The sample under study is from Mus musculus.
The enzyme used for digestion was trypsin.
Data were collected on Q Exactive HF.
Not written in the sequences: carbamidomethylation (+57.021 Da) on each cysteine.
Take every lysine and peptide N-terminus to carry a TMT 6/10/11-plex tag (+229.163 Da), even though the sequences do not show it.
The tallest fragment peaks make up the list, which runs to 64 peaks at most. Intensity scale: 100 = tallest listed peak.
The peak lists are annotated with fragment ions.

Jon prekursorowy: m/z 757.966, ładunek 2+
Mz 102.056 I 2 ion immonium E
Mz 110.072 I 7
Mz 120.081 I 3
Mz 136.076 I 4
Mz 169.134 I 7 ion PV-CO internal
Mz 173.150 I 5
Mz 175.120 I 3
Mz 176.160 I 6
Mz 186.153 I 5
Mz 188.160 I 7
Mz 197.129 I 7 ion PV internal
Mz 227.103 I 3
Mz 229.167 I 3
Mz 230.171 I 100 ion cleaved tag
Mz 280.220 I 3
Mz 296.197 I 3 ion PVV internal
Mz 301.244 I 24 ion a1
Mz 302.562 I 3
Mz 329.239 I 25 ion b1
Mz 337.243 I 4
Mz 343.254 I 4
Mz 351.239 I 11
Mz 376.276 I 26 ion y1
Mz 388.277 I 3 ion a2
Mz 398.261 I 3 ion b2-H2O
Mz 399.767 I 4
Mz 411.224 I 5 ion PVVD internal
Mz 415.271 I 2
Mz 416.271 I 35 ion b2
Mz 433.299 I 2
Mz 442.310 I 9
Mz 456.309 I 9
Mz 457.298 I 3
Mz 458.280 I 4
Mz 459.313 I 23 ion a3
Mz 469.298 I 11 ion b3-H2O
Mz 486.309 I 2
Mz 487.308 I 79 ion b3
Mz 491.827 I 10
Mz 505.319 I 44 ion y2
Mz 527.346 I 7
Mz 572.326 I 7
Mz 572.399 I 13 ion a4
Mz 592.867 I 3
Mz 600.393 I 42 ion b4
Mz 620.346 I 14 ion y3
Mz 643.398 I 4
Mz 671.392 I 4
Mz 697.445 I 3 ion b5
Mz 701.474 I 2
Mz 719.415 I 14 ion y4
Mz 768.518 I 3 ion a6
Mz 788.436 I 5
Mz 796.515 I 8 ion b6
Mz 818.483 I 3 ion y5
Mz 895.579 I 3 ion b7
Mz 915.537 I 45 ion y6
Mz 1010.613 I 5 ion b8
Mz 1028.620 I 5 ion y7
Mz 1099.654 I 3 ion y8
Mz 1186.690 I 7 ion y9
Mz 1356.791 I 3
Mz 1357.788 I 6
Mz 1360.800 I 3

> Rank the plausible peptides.
VSALPVVDEK
Posterior probability: 99%

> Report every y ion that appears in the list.
y1, y2, y3, y4, y5, y6, y7, y8 and y9.

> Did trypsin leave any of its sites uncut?
No.